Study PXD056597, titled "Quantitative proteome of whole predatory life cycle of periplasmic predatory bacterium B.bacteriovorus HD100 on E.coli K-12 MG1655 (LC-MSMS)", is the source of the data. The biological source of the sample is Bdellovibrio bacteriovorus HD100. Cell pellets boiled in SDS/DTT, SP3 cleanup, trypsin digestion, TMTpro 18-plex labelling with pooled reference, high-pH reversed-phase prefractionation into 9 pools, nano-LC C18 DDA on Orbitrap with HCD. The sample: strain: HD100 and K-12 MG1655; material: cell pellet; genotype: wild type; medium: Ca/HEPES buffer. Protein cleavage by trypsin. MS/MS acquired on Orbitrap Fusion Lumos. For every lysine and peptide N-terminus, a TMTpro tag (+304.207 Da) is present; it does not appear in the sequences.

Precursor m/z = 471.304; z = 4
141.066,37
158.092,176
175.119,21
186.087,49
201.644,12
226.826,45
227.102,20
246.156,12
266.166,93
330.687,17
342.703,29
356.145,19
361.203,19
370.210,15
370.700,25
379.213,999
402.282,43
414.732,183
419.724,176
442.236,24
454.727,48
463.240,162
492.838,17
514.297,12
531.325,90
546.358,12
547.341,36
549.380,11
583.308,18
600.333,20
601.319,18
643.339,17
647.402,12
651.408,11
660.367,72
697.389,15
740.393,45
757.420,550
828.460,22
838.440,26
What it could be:
1) IEHTLTKK 90%
Modifications: only the fixed ones; Theoretical neutral mass: 1881.1869 Da; Backbone bonds with an ion: 4 of 7; Protein's organism: Bdellovibrio bacteriovorus; Neutral mass: 1881.187 Da; Order taken from the database: I1-E2, T6-K8
Identified fragments:
141.066,37 [unassigned]
158.092,176 [unassigned]
175.119,21 [unassigned]
186.087,49 [unassigned]
201.644,12 [unassigned]
226.826,45 [unassigned]
227.102,20 [unassigned]
246.156,12 [unassigned]
266.166,93 [unassigned]
330.687,17 [unassigned]
342.703,29 [b3 2+]
356.145,19 [unassigned]
361.203,19 [unassigned]
370.210,15 [unassigned]
370.700,25 [unassigned]
379.213,999 [unassigned]
402.282,43 [unassigned]
414.732,183 [unassigned]
419.724,176 [unassigned]
442.236,24 [unassigned]
454.727,48 [unassigned]
463.240,162 [unassigned]
492.838,17 [y3 2+]
514.297,12 [unassigned]
531.325,90 [unassigned]
546.358,12 [unassigned]
547.341,36 [b2]
549.380,11 [y4 2+]
583.308,18 [unassigned]
600.333,20 [unassigned]
601.319,18 [unassigned]
643.339,17 [unassigned]
647.402,12 [unassigned]
651.408,11 [unassigned]
660.367,72 [unassigned]
697.389,15 [unassigned]
740.393,45 [unassigned]
757.420,550 [unassigned]
828.460,22 [unassigned]
838.440,26 [unassigned]